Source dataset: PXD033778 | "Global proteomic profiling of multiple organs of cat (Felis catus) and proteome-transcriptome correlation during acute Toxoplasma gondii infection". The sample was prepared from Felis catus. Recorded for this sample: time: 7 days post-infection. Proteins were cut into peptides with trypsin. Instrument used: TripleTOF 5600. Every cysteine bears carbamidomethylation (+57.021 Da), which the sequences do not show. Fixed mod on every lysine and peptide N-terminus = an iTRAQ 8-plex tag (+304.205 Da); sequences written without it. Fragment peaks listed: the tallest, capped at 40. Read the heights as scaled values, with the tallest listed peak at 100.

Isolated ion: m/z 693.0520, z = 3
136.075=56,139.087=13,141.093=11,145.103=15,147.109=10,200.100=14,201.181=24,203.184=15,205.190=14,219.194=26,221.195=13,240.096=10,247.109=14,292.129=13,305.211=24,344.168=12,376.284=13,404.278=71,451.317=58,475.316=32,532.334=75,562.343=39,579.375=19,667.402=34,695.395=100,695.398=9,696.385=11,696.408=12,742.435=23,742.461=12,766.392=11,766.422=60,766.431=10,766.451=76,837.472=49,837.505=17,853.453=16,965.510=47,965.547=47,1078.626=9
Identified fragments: y1+ 451.32; y2+ 579.38; y3+ 742.44; b1+ 404.28; b2+ 475.32; b3+ 532.33; b4+ 695.40; b5+ 766.43; b6+ 837.47; b8+ 1078.63; y2-NH3+ 562.34; a1+ 376.28; a4+ 667.40; internal-AQ 200.10; internal-QY 292.13; imm Y 136.08; cleaved tag 305.21
Top hit: VAGYAAQLEQYQK (confidence 99%)
Modified residues: only the fixed ones; Mass error: -5.9 ppm; Cleavages seen: 10 of 12; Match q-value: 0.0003; Neutral mass: 2076.134 Da